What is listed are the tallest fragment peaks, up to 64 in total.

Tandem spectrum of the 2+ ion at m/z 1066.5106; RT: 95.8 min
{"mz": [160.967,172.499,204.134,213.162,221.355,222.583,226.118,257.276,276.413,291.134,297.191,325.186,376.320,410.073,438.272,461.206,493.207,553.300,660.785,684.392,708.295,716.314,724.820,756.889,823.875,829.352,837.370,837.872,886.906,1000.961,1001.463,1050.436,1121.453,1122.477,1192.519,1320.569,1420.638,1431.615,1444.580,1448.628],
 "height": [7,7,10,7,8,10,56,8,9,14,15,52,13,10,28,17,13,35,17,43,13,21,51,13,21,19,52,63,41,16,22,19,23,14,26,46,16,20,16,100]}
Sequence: (+27.99)-VYAGNEHNHAAQQPQVLDI, 0.30
Neutral mass: 2131.007 Da
Peak labels: internal-QP 226.118; b(2) 291.134; internal-PQV 325.186; internal-PQVL 438.272; internal-PQVLD 553.300; b(12)²⁺ 660.785; y(6) 684.392; b(13)²⁺ 724.820; b(15)²⁺ 837.370; b(15)²⁺ 13C 837.872; b(16)²⁺ 886.906; b(18)²⁺ 1000.961; b(18)²⁺ 13C 1001.463; b(9) 1050.436; b(11) 1192.519; b(12) 1320.569; a(13) 1420.638; b(13) 1448.628

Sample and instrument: Digestion of the proteins employed trypsin. The mass spectrometer used was Q Exactive, with HCD as the fragmentation method.